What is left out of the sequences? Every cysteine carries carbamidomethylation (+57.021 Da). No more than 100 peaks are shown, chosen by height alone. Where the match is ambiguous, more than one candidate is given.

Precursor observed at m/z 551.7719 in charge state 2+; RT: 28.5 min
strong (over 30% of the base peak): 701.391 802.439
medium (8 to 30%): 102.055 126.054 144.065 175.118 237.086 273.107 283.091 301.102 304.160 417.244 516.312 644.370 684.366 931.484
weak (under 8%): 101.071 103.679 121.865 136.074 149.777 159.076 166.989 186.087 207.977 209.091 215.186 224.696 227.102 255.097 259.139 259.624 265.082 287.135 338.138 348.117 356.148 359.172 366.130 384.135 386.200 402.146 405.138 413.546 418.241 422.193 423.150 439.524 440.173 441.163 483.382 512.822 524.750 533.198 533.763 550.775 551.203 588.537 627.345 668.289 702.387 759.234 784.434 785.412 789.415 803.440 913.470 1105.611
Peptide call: [+42.0106]-EETGQVLER - 0.99
Modifications: acetylation on the N-terminus
Mass error: -0.9 ppm
Explained intensity: 77%
From protein: Cell surface glycoprotein MUC18 (MCAM, P43121)
Protein's organism: Homo sapiens
Observed mass: 1101.529 Da
Residues whose order the peaks leave open: none
What each peak is: 175.118: y1 +R; 304.160: y2 +E; 417.244: y3 +L; 516.312: y4 +V; 644.370: y5 +Q; 701.391: y6 +G; 802.439: y7 +T; 931.484: y8 +E; 301.102: b2 +[+42.0106]-EE; 402.146: b3 +T; 287.135: y2-17; 627.345: y5-17; 684.366: y6-17; 784.434: y7-18; 785.412: y7-17; 913.470: y8-18; 283.091: b2-18; 384.135: b3-18; 441.163: b4-18; 668.289: b6-18; 144.065: a1; 273.107: a2; 159.076: internal TG; 186.087: internal GQ; 386.200: internal TGQV; 101.071: immonium Q; 102.055: immonium E; 803.440: y7 isotope

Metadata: Organism: Homo sapiens. The peptides result from digestion with trypsin. Peptides were fragmented with HCD.